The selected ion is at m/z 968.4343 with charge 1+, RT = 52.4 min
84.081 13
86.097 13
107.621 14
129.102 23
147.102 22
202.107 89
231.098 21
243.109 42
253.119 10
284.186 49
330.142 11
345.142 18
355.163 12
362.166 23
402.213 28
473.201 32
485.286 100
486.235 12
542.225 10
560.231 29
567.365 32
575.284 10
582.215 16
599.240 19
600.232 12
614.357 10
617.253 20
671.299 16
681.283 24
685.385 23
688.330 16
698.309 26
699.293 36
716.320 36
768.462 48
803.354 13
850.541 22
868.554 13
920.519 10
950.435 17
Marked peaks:
253.119 y(2)
231.098 b(2)
345.142 b(3)
473.201 b(4)
560.231 b(5)
617.253 b(6)
716.320 b(7)
803.354 b(8)
542.225 b(5)-18
599.240 b(6)-18
600.232 b(6)-17
698.309 b(7)-18
699.293 b(7)-17
688.330 a(7)
330.142 NQS internal
Assignment: TENQSGVSF, probability 99%
Molecular formula: C40H61N11O17
Monoisotopic mass: 967.4247 Da
Precursor error: +2.4 ppm
Intensity explained: 31%
Backbone bonds with an ion: 7 of 8
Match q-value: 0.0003
Protein match: Sodium/potassium-transporting ATPase subunit alpha-1 (ATP1A1, P05023)
Species: Homo sapiens
Measured neutral mass: 967.427 Da

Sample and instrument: The sample originates from Homo sapiens. Conditions of this sample: strain: HMy2.C1R transfected with HLA-B*40:02; material: B lymphoblastoid cells; extract: HLA class I-bound peptides (W6/32 immunoaffinity, acid elution). Enzyme field: none; sample not digested. Spectra were acquired by HCD fragmentation; the instrument was Q Exactive.